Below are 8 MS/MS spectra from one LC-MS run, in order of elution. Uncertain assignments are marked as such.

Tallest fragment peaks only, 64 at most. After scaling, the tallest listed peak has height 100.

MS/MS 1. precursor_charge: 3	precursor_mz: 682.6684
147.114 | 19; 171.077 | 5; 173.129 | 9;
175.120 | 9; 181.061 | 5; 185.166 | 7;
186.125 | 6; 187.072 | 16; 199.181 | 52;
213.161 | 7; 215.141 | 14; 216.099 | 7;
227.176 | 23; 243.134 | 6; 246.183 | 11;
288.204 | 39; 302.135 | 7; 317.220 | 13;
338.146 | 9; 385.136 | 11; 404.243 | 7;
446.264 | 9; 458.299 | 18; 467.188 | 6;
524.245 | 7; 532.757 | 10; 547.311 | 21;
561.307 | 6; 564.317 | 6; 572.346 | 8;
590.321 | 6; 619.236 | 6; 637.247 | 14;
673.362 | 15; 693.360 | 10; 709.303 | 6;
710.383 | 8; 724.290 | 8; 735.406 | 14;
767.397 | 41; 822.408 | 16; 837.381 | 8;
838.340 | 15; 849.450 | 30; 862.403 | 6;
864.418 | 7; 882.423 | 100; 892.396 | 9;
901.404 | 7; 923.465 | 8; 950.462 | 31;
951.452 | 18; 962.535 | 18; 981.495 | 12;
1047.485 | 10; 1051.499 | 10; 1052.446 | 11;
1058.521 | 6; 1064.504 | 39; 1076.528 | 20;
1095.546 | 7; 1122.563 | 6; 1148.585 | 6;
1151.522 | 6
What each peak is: y(8) = 882.423; a(2) = 199.181; y(7) = 767.397; b(9) = 1064.504; b(8) = 950.462; b(2) = 227.176; y(5) = 547.311; y(1) = 147.114; b(7) = 822.408; int. LE-CO = 215.141; y(3) = 317.220; y(9) = 981.495; y(2) = 246.183; b(9)++ = 532.757; b(6) = 693.360; b(9)-NH3 = 1047.485; int. EAH = 338.146; y(4) = 446.264; y(16)-NH3++ = 901.404; int. TEA = 302.135; y(10) = 1095.546; b(9)-NH3++ = 524.245; y(8)-H2O = 864.418; int. EAHE = 467.188; b(5) = 564.317; int. LE = 243.134
Match: LLEAHEEQNVDGYTEAVK as its M+1 isotope (0.99)
Intensity explained: 54% | From protein: NSF attachment protein alpha (NAPA, F7DE75) | Species: Equus caballus | Stretches of unproven order: E3-H5, G12-Y13

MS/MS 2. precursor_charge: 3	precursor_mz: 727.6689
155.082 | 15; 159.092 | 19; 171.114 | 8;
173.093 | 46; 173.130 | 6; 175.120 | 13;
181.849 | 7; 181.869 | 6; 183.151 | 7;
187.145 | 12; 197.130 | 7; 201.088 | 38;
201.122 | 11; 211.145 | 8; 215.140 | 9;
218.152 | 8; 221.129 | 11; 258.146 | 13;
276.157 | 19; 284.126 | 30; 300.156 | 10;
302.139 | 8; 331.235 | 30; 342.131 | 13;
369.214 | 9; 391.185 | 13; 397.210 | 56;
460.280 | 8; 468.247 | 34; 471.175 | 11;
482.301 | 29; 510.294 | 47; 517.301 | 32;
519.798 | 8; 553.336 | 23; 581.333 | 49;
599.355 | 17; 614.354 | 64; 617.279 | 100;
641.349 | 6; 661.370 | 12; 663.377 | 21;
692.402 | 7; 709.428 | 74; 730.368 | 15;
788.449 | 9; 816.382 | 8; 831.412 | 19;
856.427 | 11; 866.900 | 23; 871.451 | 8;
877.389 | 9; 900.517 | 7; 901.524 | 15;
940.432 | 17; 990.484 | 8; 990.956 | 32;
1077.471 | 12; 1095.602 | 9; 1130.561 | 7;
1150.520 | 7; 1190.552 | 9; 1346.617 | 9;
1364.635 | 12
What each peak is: y(5) = 617.279; a(2) = 173.093; b(2) = 201.088; y(16)++ = 990.956; b(3)-H2O = 284.126; y(14)++ = 866.900; y(2) = 276.157; y(7) = 831.412; y(15)++ = 940.432; y(6) = 730.368; y(2)-H2O = 258.146; y(3) = 391.185; int. PED = 342.131; b(9) = 1077.471; int. PEDE = 471.175; int. ADI = 300.156; b(10) = 1190.552; b(3) = 302.139; y(13)++ = 816.382
Match: AETFTFH[+57.0215]ADIC[+57.0215]TLPEDEK (0.70); else none of these (0.30)

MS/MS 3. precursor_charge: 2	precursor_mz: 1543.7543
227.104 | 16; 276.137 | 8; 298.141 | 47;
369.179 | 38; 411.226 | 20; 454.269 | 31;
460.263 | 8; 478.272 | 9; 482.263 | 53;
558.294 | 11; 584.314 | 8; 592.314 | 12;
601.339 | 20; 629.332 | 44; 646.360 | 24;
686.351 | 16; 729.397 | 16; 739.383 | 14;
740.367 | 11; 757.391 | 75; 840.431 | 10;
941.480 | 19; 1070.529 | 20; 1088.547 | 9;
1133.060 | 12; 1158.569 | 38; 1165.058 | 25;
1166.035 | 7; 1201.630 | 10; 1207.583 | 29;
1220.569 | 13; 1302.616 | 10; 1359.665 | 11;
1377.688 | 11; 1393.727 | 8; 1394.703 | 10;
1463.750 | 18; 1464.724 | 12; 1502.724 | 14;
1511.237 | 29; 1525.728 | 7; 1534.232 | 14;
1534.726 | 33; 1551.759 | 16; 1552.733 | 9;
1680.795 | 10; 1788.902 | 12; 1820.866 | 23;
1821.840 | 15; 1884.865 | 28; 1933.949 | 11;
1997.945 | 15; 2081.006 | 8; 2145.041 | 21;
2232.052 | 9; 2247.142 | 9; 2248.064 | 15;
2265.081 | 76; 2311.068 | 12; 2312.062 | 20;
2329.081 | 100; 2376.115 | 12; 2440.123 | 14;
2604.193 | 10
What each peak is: y(21) = 2329.081; b(7) = 757.391; b(5) = 482.263; b(3) = 298.141; b(6) = 629.332; b(4) = 369.179; b(14) = 1534.726; a(5) = 454.269; y(10) = 1207.583; p-CH4SO++ = 1511.237; y(17) = 1884.865; y(21)++ = 1165.058; y(17)-CH4SO = 1820.866; y(21)-NH3 = 2312.062; a(6) = 601.339; y(9) = 1070.529; int. PEAL = 411.226; b(9) = 941.480; int. PEALFQ = 686.351; a(7) = 729.397; y(14) = 1551.759; int. PE = 227.104; y(18) = 1997.945; y(6) = 739.383; y(22)-NH3 = 2440.123; p-H2O++ = 1534.232; y(22)-NH3++ = 1220.569; y(5) = 592.314; y(21)-H2O = 2311.068; y(13) = 1464.724; int. PEALF = 558.294; y(12) = 1377.688; b(7)-NH3 = 740.367; y(18)-CH4SO = 1933.949; y(12)-H2O = 1359.665; y(23)++ = 1302.616; y(15) = 1680.795; y(23) = 2604.193; b(11) = 1201.630; y(7) = 840.431; y(4) = 478.272; y(20) = 2232.052; b(10) = 1088.547; int. FQ = 276.137; y(19)-CH4SO = 2081.006; y(4)-H2O = 460.263
Match: APEALFQPSFLGM[+15.9949]ESSGIHETTFNSIMK as its M+1 isotope (0.99)
Intensity explained: 75% | Stretches of unproven order: A1-E3, G12-M13, G17-I18, E20-T21, S25-K28

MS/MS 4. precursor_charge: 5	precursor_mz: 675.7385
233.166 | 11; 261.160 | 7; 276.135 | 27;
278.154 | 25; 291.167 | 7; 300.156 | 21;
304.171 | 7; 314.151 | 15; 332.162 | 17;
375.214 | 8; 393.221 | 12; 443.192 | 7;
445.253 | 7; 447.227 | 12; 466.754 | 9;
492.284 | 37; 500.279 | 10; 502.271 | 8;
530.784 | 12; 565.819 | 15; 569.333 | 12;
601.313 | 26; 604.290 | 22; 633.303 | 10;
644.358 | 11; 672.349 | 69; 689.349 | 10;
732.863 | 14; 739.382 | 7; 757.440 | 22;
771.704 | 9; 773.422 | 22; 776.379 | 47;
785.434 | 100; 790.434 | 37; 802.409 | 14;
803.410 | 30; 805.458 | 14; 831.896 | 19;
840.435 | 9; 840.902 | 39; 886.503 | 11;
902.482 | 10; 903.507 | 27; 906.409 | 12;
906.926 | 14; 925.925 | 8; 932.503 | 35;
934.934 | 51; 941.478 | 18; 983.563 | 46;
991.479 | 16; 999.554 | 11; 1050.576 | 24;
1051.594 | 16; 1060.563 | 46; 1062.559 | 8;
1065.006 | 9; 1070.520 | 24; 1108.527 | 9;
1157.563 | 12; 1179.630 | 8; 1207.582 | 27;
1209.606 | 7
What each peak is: b(7) = 785.434; b(6) = 672.349; y(17)++ = 934.934; y(14)++ = 776.379; b(9) = 1060.563; y(15)++ = 840.902; b(8) = 932.503; y(10) = 1207.582; int. FQ = 276.135; b(5) = 601.313; y(2) = 278.154; y(9) = 1070.520; a(7) = 757.440; y(10)++ = 604.290; y(15)-H2O++ = 831.896; y(8) = 941.478; int. PSF = 332.162; y(18)++ = 991.479; int. PSF-H2O = 314.151; y(13)++ = 732.863; b(9)++ = 530.784; b(7)++ = 393.221; int. LF-CO = 233.166; a(6) = 644.358; y(12)++ = 689.349; y(19)++ = 1065.006; y(7) = 840.435; y(20)++ = 1108.527; b(8)++ = 466.754; y(21)+++ = 771.704; y(17)-H2O++ = 925.925; int. PSFLG = 502.271; b(3) = 375.214; int. LF = 261.160; y(6) = 739.382
Match: FRAPEALFQPSFLGMESSGIHETTFNSIMK as its M+2 isotope (0.99)
Intensity explained: 63% | Stretches of unproven order: F1-A3, P4-E5, G14-M15, G19-I20, F25-I28, M29-K30

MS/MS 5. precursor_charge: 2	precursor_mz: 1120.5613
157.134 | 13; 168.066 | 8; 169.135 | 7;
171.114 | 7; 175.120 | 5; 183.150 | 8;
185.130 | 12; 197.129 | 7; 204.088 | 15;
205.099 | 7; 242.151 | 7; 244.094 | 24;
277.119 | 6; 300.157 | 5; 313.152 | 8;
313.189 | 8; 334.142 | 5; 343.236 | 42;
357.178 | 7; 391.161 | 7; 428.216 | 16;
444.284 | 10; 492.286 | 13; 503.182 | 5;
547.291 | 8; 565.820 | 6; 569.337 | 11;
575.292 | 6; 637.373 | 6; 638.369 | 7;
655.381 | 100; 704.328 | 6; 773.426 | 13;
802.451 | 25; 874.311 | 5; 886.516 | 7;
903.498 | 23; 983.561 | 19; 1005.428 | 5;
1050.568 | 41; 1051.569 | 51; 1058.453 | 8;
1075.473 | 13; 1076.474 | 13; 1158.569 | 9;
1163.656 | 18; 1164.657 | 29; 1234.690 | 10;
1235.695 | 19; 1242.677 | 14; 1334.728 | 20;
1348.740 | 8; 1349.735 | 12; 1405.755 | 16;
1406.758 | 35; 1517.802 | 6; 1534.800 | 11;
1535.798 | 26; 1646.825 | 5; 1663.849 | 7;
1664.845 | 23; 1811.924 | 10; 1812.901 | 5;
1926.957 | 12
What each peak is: y(6) = 655.381; y(9) isotope = 1051.569; y(3) = 343.236; y(9) = 1050.568; y(13) isotope = 1406.758; y(10) isotope = 1164.657; y(14) isotope = 1535.798; y(7) = 802.451; int. QD = 244.094; y(15) isotope = 1664.845; y(8) = 903.498; y(11) isotope = 1235.695; y(10) = 1163.656; b(4) = 428.216; y(13) = 1405.755; a(2) = 157.134; b(10) isotope = 1076.474; b(10) = 1075.473; b(2) = 185.130; y(12) isotope = 1349.735; y(14) = 1534.800; y(11) = 1234.690; y(4) = 444.284; b(10)-NH3 = 1058.453; b(3) = 313.189; int. PNT = 313.152; y(12) = 1348.740; int. LQ = 242.151; y(15) = 1663.849; int. PV = 197.129; int. QDF = 391.161; int. LQD = 357.178; int. PV-CO = 169.135; b(6) = 704.328; y(6)-H2O = 637.373; int. FE = 277.119; y(15)-NH3 = 1646.825
Match: ALQDFEEGNAIFTFPNTPVK as its M+2 isotope (0.80); else ALQDFEEGN[+0.9840]AIFTFPNTPVK as its M+1 isotope (0.15)

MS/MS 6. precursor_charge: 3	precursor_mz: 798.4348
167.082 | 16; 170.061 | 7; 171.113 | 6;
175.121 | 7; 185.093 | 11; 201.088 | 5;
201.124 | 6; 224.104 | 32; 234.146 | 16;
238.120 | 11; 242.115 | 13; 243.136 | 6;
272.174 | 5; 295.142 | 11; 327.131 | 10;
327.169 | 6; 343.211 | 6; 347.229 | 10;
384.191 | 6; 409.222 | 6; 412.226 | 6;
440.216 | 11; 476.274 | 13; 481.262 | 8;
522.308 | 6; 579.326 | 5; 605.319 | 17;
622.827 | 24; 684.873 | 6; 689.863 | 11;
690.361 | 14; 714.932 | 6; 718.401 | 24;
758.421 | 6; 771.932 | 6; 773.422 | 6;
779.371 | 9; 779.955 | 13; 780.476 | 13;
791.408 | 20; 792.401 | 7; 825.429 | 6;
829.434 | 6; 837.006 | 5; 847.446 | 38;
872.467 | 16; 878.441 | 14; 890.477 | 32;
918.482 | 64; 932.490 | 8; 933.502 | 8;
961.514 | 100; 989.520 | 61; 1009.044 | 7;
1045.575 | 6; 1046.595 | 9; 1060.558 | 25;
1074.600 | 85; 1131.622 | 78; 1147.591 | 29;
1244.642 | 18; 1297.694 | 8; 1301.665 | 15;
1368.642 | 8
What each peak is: b(10)-NH3 = 961.514; b(11)-NH3 = 1074.600; b(12)-NH3 = 1131.622; y(8) = 918.482; y(9) = 989.520; y(7) = 847.446; b(9)-NH3 = 890.477; int. GPS-H2O = 224.104; y(11) = 1147.591; y(10) = 1060.558; y(6) = 718.401; y(12)++ = 622.827; b(8)-NH3 = 791.408; y(12) = 1244.642; y(5) = 605.319; int. PS-H2O = 167.082; y(2) = 234.146; y(13) = 1301.665; b(7)-NH3 = 690.361; y(4) = 476.274; int. GPS = 242.115; b(5)-NH3 = 440.216; int. PS = 185.093; b(4)-NH3 = 327.131; y(3) = 347.229; b(10)-NH3++ = 481.262; b(17)++ = 773.422; int. HTVA = 409.222; int. EL = 243.136; int. TV = 201.124; int. PSAA = 327.169; y(7)-H2O = 829.434; int. VA = 171.113; int. AE = 201.088
Match: QSGAIIHTVALGPSAAAELEELSK as its M+1 isotope (0.80); else Q[+0.9840]SGAIIHTVALGPSAAAELEELSK (0.15)

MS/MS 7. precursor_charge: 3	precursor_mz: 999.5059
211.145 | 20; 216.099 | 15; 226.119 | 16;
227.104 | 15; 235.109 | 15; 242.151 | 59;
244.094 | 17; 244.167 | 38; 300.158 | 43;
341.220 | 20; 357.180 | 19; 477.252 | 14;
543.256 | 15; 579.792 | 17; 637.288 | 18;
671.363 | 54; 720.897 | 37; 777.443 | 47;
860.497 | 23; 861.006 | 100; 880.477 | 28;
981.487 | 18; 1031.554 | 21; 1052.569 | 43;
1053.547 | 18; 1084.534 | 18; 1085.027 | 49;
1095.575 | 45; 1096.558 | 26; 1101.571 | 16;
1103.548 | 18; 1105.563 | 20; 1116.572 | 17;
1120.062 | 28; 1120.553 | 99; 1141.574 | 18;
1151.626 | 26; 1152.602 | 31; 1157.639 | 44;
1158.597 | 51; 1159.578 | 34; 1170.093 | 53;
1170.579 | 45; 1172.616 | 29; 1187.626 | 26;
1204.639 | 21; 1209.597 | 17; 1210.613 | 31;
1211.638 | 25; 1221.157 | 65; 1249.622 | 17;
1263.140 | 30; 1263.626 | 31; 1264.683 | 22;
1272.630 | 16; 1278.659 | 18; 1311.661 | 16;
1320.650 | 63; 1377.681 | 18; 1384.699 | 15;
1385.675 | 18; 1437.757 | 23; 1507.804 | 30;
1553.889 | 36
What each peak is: y(20)++ = 1120.553; y(23)++ = 1320.650; b(3) = 242.151; y(21)++ = 1170.093; y(19)++ = 1085.027; y(22)++ = 1263.140; b(10)-NH3 = 981.487; y(4) = 477.252
Match: GIAIDWVAGN[+0.9840]VYWTDSGRDVIEVAQMK as its M+2 isotope (0.55); else none of these (0.45)

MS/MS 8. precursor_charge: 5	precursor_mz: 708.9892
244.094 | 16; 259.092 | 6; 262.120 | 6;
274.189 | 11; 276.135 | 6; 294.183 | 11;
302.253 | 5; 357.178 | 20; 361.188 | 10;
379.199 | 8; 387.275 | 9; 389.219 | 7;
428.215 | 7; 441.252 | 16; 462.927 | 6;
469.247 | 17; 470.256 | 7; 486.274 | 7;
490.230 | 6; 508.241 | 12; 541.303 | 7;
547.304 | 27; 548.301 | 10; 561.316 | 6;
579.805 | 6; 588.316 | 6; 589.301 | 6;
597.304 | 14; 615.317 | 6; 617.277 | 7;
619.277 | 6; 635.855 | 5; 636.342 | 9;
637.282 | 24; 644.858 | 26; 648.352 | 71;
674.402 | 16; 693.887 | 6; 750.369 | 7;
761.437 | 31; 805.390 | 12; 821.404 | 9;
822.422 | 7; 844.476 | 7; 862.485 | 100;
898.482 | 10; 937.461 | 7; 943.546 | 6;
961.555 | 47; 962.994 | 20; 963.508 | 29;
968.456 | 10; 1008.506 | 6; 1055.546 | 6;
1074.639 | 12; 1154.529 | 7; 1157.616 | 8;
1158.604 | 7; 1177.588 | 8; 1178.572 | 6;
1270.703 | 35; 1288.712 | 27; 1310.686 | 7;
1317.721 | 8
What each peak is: y(7) = 862.485; y(5) = 648.352; y(8) = 961.555; b(11)-H2O = 1270.703; y(6) = 761.437; b(11) = 1288.712; y(4) = 547.304; b(11)++ = 644.858; int. PPPSEE = 637.282; int. LNE = 357.178; b(17)++ = 962.994; b(4)-H2O = 469.247; int. NE = 244.094; int. PQVHVL = 674.402; b(5)-H2O = 597.304; int. PPPSE = 508.241; y(9) = 1074.639; y(2) = 274.189; b(16)++ = 898.482; b(11)-NH3++ = 636.342; y(3) = 387.275; y(11) = 1317.721; b(10)-H2O = 1157.616; int. PPPS = 379.199; b(7)-H2O = 822.422; b(10)-NH3 = 1158.604; int. PLFQ = 486.274; y(7)-H2O = 844.476; int. LFQ = 389.219; int. ALNE = 428.215; int. FQ = 276.135; int. PQVHV = 561.316; int. EE = 259.092; b(10)++ = 588.316; b(10)-NH3++ = 579.805; y(8)-H2O = 943.546; b(5) = 615.317; b(11)-H2O++ = 635.855
Match: EPLFQPQVHVLPPPSEELALNELVTLTC[+57.0215]LVR as its M+2 isotope (0.85); else none of these (0.15)
Intensity explained: 75% | Stretches of unproven order: E1-Q5, P6-V10, P12-E16, L18-L20, N21-E22, V30-R31

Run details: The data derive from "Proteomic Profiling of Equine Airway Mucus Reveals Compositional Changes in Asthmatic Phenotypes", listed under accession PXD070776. Organism of origin: Equus caballus. The study asks how the protein composition of airway mucus changes in equine asthma. Mucus was isolated from bronchoalveolar lavage fluid of healthy horses and of horses with mild to moderate or severe asthma, mostly in technical triplicate, and quantified by label-free proteomics. Conditions of this sample: material: airway mucus from bronchoalveolar lavage fluid; extract: Alcian Blue precipitated mucus pellet, FASP tryptic digest. The protease used was trypsin. The peptide ions were fragmented by HCD; the mass spectrometer was Q Exactive HF.